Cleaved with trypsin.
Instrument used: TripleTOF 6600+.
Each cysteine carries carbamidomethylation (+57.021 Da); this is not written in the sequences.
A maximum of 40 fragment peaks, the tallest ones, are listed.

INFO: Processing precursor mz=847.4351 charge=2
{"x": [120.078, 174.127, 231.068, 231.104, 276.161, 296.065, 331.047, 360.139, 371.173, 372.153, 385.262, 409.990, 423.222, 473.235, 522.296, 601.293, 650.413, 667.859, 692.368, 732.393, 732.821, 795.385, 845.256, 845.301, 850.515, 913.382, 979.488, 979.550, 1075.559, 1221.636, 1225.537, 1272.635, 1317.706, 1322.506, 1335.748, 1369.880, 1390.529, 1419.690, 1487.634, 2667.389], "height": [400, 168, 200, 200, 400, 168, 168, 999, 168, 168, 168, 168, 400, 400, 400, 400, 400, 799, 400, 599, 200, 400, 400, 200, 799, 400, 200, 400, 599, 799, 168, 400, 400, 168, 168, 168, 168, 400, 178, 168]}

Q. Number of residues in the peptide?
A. 14 amino acid residues.

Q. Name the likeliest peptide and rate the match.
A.
#1 TEELQNESLKVFEK, probability 0.99

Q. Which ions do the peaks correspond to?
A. imm. F (120.078), y2 (276.161), b3 (360.139), internal-QNE (372.153), y3 (423.222), y4 (522.296), b5 (601.293), y11++ (667.859), y12++ (732.393), y7 (850.515), b8-H2O (913.382), y8 (979.550), y9-H2O (1075.559), y10 (1221.636), y11-NH3 (1317.706)